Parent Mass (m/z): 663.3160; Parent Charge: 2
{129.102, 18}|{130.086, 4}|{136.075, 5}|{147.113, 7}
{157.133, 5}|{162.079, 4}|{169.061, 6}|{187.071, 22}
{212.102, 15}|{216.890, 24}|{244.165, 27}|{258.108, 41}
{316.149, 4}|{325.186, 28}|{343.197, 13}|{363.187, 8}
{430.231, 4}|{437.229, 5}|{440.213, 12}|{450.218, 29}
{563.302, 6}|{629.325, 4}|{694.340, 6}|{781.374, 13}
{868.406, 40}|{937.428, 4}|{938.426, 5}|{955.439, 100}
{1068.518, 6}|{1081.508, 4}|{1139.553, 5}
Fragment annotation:
- 955.439: y9
- 258.108: b3
- 868.406: y8
- 187.071: b2
- 129.102: y1-H2O
- 781.374: y7
- 440.213: b5-H2O
- 147.113: y1
- 1068.518: y10
- 694.340: y6
- 169.061: b2-H2O
- 938.426: y9-H2O isotope
- 1139.553: y11
- 937.428: y9-H2O
- 130.086: y1-NH3
Likeliest peptide: EGAISSSM(ox)ISAEK (99%)
Chemical formula: C53H92N14O23S; Theoretical neutral mass: 1324.6180 Da; Intensity explained: 61%; Backbone bonds with an ion: 7 of 12; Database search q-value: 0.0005

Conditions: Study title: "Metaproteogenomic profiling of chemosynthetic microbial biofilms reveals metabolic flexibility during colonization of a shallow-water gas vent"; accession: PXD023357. The sample: organism: microbial mat metagenome (Epsilon- and Gammaproteobacteria); material: filamentous microbial biofilm; setting: shallow-water marine gas vent, about 3 m depth; extract: total protein, Laemmli buffer and urea, in-gel trypsin digest; method: label-free nanoLC-MS/MS, C18, Q Exactive HF, data-dependent acquisition. The protease here was trypsin.